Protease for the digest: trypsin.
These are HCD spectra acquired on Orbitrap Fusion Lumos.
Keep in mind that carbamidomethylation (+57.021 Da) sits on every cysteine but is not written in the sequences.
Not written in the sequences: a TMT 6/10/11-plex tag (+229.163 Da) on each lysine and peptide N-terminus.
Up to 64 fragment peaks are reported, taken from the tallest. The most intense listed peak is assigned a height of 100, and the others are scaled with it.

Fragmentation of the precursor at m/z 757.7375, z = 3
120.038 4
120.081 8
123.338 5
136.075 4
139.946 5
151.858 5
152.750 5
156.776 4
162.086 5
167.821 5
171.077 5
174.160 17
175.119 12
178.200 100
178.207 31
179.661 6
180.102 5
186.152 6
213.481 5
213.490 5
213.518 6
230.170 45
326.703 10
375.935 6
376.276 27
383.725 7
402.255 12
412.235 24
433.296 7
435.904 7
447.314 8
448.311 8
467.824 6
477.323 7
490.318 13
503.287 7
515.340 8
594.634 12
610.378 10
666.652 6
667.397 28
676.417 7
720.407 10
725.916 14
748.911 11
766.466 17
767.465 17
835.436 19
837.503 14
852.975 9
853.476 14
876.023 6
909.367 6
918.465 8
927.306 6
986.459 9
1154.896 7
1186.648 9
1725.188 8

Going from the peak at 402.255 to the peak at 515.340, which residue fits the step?
Difference 113.085, in line with leucine or isoleucine (L/I) (residue mass 113.084).

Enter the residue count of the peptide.
18 amino acid residues.

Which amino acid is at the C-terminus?
Lysine (K).

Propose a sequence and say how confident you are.
1) TAIHNGLSENGLDTEGGK	99%

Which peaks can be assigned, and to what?
376.28  y1
433.30  y2
490.32  y3
720.41  y5
835.44  y6
402.26  b2
515.34  b3
326.70  b4++
383.73  b5++
412.24  b6++
503.29  b8-H2O++
230.17  whole tag